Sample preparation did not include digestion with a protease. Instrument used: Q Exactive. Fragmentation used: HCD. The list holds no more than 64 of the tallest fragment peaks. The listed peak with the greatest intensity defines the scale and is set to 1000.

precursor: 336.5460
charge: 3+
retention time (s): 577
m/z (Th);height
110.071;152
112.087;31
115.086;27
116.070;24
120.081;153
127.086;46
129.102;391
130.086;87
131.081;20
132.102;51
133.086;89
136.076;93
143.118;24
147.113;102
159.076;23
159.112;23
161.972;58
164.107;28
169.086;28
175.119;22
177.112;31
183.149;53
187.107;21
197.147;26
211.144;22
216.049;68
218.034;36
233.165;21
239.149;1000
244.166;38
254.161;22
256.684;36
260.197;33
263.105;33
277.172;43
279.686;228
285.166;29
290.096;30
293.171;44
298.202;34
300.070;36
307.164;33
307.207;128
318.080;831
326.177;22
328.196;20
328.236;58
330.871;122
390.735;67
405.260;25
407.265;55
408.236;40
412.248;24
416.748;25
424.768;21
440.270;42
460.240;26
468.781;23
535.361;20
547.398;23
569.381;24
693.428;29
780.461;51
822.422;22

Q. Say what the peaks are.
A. y1-H2O 129.102 | imm F 120.081 | precursor-NH3+++ 330.871 | y1 147.113 | y1-NH3 130.086 | y7++ 390.735 | y3 407.265 | y7 780.461 | y8++ 440.270 | y2 260.197 | y6 693.428 | b2-NH3 211.144 | y4 535.361

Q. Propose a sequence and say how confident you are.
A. KVSSAKFLK
Chance of being right: 99%
Next best: none in contention

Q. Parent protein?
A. 1-phosphatidylinositol 4,5-bisphosphate phosphodiesterase gamma-2 (PLCG2, P16885), residues 176 to 184.